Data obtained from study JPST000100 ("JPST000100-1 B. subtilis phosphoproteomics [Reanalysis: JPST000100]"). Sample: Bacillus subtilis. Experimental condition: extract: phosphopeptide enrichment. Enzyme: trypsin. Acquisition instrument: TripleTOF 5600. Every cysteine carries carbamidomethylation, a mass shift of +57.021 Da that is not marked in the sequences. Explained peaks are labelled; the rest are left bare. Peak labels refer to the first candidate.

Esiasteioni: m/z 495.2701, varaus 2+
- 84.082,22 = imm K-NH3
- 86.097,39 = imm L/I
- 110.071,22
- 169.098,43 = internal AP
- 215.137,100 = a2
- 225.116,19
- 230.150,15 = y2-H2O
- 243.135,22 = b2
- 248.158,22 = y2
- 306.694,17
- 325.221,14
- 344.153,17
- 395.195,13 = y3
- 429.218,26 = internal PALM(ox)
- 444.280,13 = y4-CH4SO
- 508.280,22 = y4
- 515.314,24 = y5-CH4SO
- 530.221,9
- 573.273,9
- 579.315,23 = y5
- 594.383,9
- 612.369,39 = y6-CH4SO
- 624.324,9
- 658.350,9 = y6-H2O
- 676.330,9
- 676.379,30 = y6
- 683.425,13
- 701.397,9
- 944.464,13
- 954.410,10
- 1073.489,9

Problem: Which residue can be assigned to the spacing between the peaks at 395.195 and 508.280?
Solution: The residue mass of leucine or isoleucine (L/I) is 113.084, which matches the gap of 113.085.

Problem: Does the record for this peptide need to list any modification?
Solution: Yes. To report: oxidation on M7.

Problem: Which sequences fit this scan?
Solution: EIAPALM(ox)TK, almost certain, 99%

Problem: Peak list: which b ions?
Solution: b2.

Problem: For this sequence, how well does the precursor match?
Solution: The calculated m/z comes out at 495.2704, for an error of -0.7 ppm.

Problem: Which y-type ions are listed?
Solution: y2, y3, y4, y5 and y6.

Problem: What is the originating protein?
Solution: Large ribosomal subunit protein uL5 (rplE, P12877), residues 11 to 19.